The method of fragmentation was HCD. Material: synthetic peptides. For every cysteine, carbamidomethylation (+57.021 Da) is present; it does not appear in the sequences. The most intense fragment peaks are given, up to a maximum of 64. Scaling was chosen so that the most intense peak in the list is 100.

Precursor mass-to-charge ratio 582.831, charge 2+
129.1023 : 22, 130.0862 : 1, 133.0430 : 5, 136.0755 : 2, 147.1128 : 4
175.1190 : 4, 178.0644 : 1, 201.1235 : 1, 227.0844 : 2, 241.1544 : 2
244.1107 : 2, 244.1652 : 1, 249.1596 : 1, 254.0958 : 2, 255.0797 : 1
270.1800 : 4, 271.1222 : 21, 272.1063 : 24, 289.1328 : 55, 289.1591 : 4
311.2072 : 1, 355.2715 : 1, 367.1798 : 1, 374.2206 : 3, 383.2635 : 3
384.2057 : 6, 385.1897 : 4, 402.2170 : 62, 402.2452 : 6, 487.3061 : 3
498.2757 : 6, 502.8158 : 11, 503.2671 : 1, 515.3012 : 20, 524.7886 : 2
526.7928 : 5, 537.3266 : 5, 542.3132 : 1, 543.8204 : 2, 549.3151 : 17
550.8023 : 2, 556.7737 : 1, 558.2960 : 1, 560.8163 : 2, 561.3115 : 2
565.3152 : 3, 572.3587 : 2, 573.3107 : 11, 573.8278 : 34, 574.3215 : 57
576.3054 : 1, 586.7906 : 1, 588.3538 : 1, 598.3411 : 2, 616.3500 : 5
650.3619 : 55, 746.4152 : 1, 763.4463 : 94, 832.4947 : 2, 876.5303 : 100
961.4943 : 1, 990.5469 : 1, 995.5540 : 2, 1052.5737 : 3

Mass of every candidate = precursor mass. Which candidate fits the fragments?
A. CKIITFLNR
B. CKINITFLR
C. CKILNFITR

Answer: A
Compare the matched b and y ions: 13 for A, 7 for B and 9 for C.

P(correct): 99%
What each peak is: y(7) 876.5303, y(6) 763.4463, b(3) 402.2170, precursor-NH3(2+) 574.3215, y(5) 650.3619, b(2) 289.1328, precursor-H2O(2+) 573.8278, b(2)-NH3 272.1063, b(2)-H2O 271.1222, b(4) 515.3012, y(4) 549.3151, y(8)(2+) 502.8158, y(3) 402.2452, b(4)-NH3 498.2757, b(3)-H2O 384.2057, a(1) 133.0430, b(5) 616.3500, y(1) 175.1190, y(2) 289.1591, b(3)-NH3 385.1897, a(3) 374.2206, a(4) 487.3061, b(5)-H2O 598.3411, b(8) 990.5469, y(6)-NH3 746.4152, internal KII 355.2715, a(5) 588.3538